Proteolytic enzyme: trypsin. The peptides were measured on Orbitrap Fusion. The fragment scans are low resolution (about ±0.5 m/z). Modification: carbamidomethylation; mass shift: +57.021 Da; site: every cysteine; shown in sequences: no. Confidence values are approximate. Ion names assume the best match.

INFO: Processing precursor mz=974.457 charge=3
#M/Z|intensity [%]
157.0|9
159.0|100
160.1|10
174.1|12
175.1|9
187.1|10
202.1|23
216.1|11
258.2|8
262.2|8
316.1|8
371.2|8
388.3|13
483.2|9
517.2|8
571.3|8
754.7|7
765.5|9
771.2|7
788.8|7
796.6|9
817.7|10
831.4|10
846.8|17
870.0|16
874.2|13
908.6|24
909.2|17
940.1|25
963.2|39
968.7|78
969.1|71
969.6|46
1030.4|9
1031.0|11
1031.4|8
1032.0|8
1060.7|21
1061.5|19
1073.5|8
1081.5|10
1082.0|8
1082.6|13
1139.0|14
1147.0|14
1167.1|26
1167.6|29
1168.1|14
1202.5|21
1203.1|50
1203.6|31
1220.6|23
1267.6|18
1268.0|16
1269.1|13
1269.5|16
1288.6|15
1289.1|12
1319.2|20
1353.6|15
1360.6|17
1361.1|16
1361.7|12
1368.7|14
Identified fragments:
- 388.3: y3
- 1147.0: y18++
- 1203.1: y19++
- 1353.6: y22++
- 216.1: b2
- 517.2: b5
- 1267.6: b21++
- 258.2: y2-NH3
- 371.2: y3-NH3
- 788.8: y13-NH3++
- 1073.5: a9
- 968.7: p-H2O+++
- 159.0: Imm-W
Call: SQPM[Oxidation]GLWRQ[Deamidated]VEGMEDWKQDSQLQK
Confidence in the match: 0.20
Runners-up: SQPMGLWRQ[Deamidated]VEGM[Oxidation]EDWKQDSQLQK (0.05)
Measured neutral mass: 2920.349 Da